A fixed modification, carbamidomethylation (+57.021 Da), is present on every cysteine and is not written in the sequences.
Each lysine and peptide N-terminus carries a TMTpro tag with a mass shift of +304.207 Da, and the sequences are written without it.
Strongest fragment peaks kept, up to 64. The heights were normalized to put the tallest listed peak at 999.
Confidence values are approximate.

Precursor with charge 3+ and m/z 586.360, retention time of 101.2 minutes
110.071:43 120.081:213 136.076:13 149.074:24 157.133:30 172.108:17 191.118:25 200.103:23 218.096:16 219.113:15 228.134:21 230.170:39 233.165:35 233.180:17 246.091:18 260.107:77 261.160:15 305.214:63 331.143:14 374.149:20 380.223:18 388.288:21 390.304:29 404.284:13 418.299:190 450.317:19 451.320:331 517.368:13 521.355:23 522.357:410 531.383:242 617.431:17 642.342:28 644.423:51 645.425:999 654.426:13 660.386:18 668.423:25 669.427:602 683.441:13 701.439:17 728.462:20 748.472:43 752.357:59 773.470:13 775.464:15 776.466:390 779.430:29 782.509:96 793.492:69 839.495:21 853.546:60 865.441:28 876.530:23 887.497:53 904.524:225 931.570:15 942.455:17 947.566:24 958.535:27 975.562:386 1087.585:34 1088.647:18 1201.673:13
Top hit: LINMQAIFAK, probability 99%
Elemental formula: C69[13C]14H139N15[15N]4O19S
Monoisotopic mass: 1756.0566 Da
Explained intensity: 86%
Cleavages seen: 9 of 9
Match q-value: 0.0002
Protein: Deoxyhypusine synthase (Dhps, Q6AY53)
Residues: 265-274
Protein's organism: Rattus norvegicus
Order not fixed by the main ion series: none
Peak labels:
120.081 → imm F
172.108 → internal-QA-CO
191.118 → internal-FA-CO
200.103 → internal-QA
218.096 → internal-NM-CO
219.113 → internal-FA
228.134 → internal-IN
233.165 → internal-IF-CO
246.091 → internal-NM
260.107 → internal-MQ
261.160 → internal-IF
305.214 → cleaved tag
331.143 → internal-MQA
374.149 → internal-NMQ
390.304 → a1
418.299 → b1
451.320 → y1
522.357 → y2
531.383 → b2
617.431 → a3
645.425 → b3
669.427 → y3
748.472 → a4
776.466 → b4
782.509 → y4
853.546 → y5
876.530 → a5
887.497 → b5-NH3
904.524 → b5
947.566 → a6
958.535 → b6-NH3
975.562 → b6
1088.647 → b7

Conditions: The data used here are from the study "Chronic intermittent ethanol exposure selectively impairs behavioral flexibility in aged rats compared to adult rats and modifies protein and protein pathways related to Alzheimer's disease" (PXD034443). The sample is from Rattus norvegicus. Experimental condition: material: hippocampus; time: young adult (8 weeks old at start); tmt mix: ethanol gavage and water gavage rats; fraction: 6. Protease: trypsin. Analysis was carried out on Q Exactive HF.